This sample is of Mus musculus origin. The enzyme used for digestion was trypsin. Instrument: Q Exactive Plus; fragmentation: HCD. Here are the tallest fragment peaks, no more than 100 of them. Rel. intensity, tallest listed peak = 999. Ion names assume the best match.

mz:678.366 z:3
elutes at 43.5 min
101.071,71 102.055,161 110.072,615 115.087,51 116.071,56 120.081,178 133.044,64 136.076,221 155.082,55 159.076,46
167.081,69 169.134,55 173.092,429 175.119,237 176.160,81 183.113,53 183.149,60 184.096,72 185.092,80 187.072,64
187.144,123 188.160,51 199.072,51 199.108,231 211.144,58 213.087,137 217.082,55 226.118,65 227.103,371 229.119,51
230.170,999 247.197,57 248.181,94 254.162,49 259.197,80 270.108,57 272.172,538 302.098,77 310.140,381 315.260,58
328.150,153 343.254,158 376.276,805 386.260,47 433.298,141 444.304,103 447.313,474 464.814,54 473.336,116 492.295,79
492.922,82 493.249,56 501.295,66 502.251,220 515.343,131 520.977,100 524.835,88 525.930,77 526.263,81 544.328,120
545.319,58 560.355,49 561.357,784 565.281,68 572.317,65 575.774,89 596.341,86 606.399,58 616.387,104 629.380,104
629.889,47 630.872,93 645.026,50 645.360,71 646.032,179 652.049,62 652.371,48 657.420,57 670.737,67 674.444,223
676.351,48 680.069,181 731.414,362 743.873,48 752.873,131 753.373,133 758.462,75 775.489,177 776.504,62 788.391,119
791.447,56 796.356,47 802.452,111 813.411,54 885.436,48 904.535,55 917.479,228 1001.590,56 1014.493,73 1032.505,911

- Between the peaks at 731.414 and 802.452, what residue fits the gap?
  A residue mass of 71.037, that of alanine (A), matches the observed gap of 71.038.

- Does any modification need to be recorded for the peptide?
  Yes, modified as follows: a TMT 6/10/11-plex tag on the N-terminus and a TMT 6/10/11-plex tag on K15.

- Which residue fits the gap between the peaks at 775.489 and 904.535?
  The spacing of 129.046 matches glutamate (E), whose residue mass is 129.043.

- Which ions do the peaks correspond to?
  376.276 y1 +K[TMT6plex], 447.313 y2 +A, 561.357 y3 +N, 674.444 y4 +L, 775.489 y5 +T, 904.535 y6 +E, 1001.590 y7 +P, 501.295 y7++, 343.254 b1 +[TMT6plex]-I, 444.304 b2 +T, 515.343 b3 +A, 616.387 b4 +T, 731.414 b5 +D, 802.452 b6 +A, 917.479 b7 +D, 1032.505 b8 +D, 544.328 y3-NH3, 657.420 y4-NH3, 758.462 y5-NH3, 492.295 y7-H2O++, 1014.493 b8-H2O, 315.260 a1, 302.098 int. DAD, 310.140 int. PET-H2O, 328.150 int. PET, 102.055 Imm-E, 230.170 tag ion

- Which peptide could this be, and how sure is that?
  1. [TMT6plex]-ITATDADDPETLNAK[TMT6plex] (99%)

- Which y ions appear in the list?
  y1, y2, y3, y4, y5, y6 and y7.

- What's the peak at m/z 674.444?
  That peak, m/z 674.444, is y4: the last 4 residues (LNAK), charge 1+.

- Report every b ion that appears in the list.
  b1, b2, b3, b4, b5, b6, b7 and b8.